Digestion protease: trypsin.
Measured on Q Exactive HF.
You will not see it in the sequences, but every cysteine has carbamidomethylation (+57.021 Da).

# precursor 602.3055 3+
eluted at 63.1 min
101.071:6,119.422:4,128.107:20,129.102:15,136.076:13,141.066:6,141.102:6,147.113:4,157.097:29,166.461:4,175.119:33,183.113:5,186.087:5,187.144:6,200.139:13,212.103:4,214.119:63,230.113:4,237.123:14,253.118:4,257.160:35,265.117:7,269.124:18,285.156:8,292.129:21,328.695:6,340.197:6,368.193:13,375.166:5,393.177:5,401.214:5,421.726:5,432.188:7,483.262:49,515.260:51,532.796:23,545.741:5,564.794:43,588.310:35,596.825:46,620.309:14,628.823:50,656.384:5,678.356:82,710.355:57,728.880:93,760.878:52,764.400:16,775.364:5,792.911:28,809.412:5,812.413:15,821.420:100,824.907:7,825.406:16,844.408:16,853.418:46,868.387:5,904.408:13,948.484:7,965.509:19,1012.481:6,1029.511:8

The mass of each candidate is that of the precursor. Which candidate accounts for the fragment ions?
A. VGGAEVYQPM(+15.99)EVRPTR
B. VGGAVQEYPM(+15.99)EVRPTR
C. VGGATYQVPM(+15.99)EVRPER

VGGATYQVPM(+15.99)EVRPER, choice C. b and y ion matches: 7 for A, 7 for B and 15 for C.

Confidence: 0.99
Fragment assignments: 175.12 (y1) | 401.21 (y3) | 656.38 (y5) | 328.70 (y5^2) | 1029.51 (y8) | 515.26 (y8^2) | 564.79 (y9^2) | 628.82 (y10^2) | 710.36 (y11^2) | 760.88 (y12^2) | 824.91 (y14^2) | 853.42 (y15^2) | 157.10 (b2) | 214.12 (b3) | 285.16 (b4) | 965.51 (y8-CH4SO) | 1012.48 (y8-NH3) | 483.26 (y8-CH4SO^2) | 532.80 (y9-CH4SO^2) | 596.83 (y10-CH4SO^2) | 620.31 (y10-NH3^2) | 678.36 (y11-CH4SO^2) | 728.88 (y12-CH4SO^2) | 792.91 (y14-CH4SO^2) | 821.42 (y15-CH4SO^2) | 844.41 (y15-H2O^2) | 368.19 (b5-H2O) | 129.10 (a2) | 257.16 (a4) | 186.09 (int(GGA)) | 212.10 (int(GAT-H2O)) | 230.11 (int(GAT)) | 237.12 (int(TY-CO)) | 265.12 (int(TY)) | 292.13 (int(YQ)) | 375.17 (int(TYQ-H2O)) | 393.18 (int(TYQ)) | 101.07 (imm. Q) | 136.08 (imm. Y)